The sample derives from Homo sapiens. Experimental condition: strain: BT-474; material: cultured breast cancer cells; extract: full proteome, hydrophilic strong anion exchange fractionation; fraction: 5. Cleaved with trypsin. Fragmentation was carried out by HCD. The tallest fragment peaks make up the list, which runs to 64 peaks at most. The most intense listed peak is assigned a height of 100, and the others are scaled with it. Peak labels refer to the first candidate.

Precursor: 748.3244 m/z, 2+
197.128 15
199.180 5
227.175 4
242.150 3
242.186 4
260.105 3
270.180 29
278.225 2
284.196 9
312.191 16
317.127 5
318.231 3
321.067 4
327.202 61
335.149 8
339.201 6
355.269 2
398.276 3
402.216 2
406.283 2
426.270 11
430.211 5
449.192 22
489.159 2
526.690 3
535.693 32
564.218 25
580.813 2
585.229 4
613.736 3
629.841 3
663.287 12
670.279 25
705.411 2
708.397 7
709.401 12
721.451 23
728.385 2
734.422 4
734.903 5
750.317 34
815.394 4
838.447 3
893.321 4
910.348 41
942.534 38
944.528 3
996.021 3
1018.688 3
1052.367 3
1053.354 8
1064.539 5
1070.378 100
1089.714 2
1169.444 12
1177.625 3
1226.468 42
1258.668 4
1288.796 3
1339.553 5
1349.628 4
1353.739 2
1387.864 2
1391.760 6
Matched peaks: 335.149 (y2 +C[+57.0215]R); 449.192 (y3 +N); 564.218 (y4 +D); 663.287 (y5 +V); 750.317 (y6 +S); 910.348 (y7 +C[+57.0215]); 1070.378 (y8 +C[+57.0215]); 535.693 (y8²⁺); 1169.444 (y9 +V); 585.229 (y9²⁺); 1226.468 (y10 +G); 613.736 (y10²⁺); 1339.553 (y11 +L); 670.279 (y11²⁺); 270.180 (b2 +[+43.0058]-LL); 327.202 (b3 +G); 426.270 (b4 +V); 893.321 (y7-NH3); 1052.367 (y8-H2O); 1053.354 (y8-NH3); 526.690 (y8-H2O²⁺); 242.186 (a2); 398.276 (a4); 260.105 (int(VC[+57.0215])); 317.127 (int(GVC[+57.0215])); 321.067 (int(C[+57.0215]C[+57.0215])); 430.211 (int(LGVC[+57.0215]))
Peptide call: [+43.0058]-LLGVC[+57.0215]C[+57.0215]SVDNC[+57.0215]R
Probability correct: 99%
Elemental formula: C57H98N20O21S3 | Calculated monoisotopic mass: 1494.6378 Da | Precursor error: -2.3 ppm | Bond coverage: 10 of 11 | Organism: Homo sapiens